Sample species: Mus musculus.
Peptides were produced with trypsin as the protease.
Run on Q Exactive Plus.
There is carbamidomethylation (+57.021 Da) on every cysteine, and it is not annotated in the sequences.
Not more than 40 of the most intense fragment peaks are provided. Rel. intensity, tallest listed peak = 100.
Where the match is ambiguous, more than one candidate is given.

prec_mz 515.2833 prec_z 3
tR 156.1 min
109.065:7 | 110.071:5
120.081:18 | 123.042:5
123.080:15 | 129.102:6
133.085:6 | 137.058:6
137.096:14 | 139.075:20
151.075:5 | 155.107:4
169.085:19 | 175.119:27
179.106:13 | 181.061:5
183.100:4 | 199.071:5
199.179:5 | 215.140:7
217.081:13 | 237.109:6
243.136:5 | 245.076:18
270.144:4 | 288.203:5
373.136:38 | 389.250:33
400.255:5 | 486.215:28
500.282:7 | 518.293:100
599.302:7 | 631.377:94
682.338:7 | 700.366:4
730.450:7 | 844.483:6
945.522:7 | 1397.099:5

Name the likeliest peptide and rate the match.
DEQLLTNVLETLR
ID confidence: firm

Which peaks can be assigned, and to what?
175.119: y1 | 215.140: LT internal | 217.081: a2 | 243.136: LE internal | 245.076: b2 | 288.203: y2 | 373.136: b3 | 389.250: y3 | 486.215: b4 | 500.282: y4-H2O | 518.293: y4 | 599.302: b5 | 631.377: y5 | 682.338: b6-H2O | 730.450: y6 | 844.483: y7 | 945.522: y8

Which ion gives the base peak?
m/z 518.293, ion y4, the last 4 residues (ETLR), charge 1+.